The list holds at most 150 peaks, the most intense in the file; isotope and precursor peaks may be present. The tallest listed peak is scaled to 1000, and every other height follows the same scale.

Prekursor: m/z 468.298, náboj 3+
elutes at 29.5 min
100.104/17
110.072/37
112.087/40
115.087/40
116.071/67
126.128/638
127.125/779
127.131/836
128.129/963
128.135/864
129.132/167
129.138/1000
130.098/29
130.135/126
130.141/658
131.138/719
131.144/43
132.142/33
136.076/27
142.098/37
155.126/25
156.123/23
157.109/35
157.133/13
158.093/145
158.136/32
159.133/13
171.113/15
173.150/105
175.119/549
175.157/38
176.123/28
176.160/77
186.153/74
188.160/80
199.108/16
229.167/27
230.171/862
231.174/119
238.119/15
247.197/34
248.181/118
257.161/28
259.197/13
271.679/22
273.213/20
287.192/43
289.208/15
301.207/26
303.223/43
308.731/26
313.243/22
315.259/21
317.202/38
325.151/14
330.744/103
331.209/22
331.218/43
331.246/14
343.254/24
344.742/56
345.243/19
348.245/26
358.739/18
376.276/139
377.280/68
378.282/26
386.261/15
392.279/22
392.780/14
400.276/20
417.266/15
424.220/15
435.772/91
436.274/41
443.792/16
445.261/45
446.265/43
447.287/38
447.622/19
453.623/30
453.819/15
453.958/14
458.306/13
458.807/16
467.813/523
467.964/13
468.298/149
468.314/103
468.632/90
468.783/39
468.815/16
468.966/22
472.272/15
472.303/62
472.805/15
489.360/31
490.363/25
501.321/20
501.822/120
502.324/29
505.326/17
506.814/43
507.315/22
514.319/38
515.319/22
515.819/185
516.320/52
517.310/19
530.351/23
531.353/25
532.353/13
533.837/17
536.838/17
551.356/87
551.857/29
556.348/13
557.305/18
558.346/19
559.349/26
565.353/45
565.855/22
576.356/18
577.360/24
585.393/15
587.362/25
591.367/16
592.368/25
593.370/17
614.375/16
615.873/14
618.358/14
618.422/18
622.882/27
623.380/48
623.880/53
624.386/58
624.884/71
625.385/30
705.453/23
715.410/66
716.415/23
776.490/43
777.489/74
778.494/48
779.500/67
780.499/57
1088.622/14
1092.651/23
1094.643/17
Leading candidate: [TMT6plex]-TK[TMT6plex]PTGSVVR
Match confidence: confident, 99%
Molecular formula: C56[13C]8H113N15[15N]2O17; Intensity explained: 70%; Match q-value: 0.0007; Measured neutral mass: 1401.872 Da; Order not fixed by the main ion series: none
Explained peaks:
175.119 → y1+
517.310 → y5+
618.358 → y6+
715.410 → y7+
536.838 → y8++
331.218 → b1+
344.742 → b2++
443.792 → b4++
472.303 → b5++
515.819 → b6++
565.353 → b7++
157.109 → y1-H2O+
158.093 → y1-NH3+
257.161 → y2-NH3+
506.814 → b6-H2O++
556.348 → b7-H2O++
303.223 → a1+
468.298 → p+++
112.087 → imm R-NH3
230.171 → whole tag
126.128 → tag reporter
127.125 → tag reporter
127.131 → tag reporter
128.129 → tag reporter
128.135 → tag reporter
129.132 → tag reporter
129.138 → tag reporter
130.135 → tag reporter
130.141 → tag reporter
131.138 → tag reporter
131.144 → tag reporter
132.142 → tag reporter isotope
176.123 → y1+ isotope
231.174 → whole tag isotope
345.243 → b2++ isotope
468.632 → p+++ isotope
468.966 → p+++ 2nd isotope
472.805 → b5++ isotope
507.315 → b6-H2O++ isotope
516.320 → b6++ isotope
565.855 → b7++ isotope
716.415 → y7+ isotope

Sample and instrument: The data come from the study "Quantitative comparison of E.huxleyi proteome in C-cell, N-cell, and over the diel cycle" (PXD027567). The biological material was derived from Emiliania huxleyi. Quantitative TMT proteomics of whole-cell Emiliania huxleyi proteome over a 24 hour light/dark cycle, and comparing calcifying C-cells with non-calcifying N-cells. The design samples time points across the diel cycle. The digest was prepared with trypsin. Spectra were acquired by HCD fragmentation; the instrument was Q Exactive HF.